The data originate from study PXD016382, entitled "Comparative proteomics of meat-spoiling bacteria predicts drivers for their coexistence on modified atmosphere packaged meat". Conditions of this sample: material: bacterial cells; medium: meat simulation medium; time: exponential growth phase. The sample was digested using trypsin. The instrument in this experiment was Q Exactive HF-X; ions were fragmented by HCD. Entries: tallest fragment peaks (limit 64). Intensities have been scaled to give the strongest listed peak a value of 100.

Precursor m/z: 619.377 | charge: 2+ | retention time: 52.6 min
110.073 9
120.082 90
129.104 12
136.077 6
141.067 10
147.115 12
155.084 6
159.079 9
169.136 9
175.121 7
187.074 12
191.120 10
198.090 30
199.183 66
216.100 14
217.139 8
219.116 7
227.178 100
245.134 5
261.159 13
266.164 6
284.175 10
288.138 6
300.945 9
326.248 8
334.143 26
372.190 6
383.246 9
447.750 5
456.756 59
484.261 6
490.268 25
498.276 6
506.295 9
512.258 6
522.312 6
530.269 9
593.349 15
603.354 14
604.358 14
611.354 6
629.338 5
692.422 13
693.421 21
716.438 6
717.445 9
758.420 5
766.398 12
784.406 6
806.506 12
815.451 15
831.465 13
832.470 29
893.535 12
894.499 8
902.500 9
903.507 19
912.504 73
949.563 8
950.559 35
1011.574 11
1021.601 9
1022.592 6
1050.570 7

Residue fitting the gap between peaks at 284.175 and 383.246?
The distance between the peaks is 99.071, which fits the residue mass of valine (V), 99.068.

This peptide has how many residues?
A total of 11 residues.

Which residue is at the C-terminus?
K, lysine.

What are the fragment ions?
mz,ion
147.115,y1
284.175,y2
383.246,y3
498.276,y4
611.354,y5
815.451,y7
912.504,y8
456.756,y8²⁺
1011.574,y9
506.295,y9²⁺
227.178,b2
326.248,b3
129.104,y1-H2O
266.164,y2-H2O
593.349,y5-H2O
894.499,y8-H2O
447.750,y8-H2O²⁺
199.183,a2
155.084,int(PG)
530.269,int(PGFID)
629.338,int(PGFIDV)
110.073,immonium H
120.082,immonium F

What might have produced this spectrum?
#1 LIVPGFIDVHK (secure, 99%)
Probably mixed in: GSAAGSLVAYALR, charge 2, m/z 618.35; its peaks: y1 175.121, b3 216.100, y4 522.312, y6 692.422, y9 949.563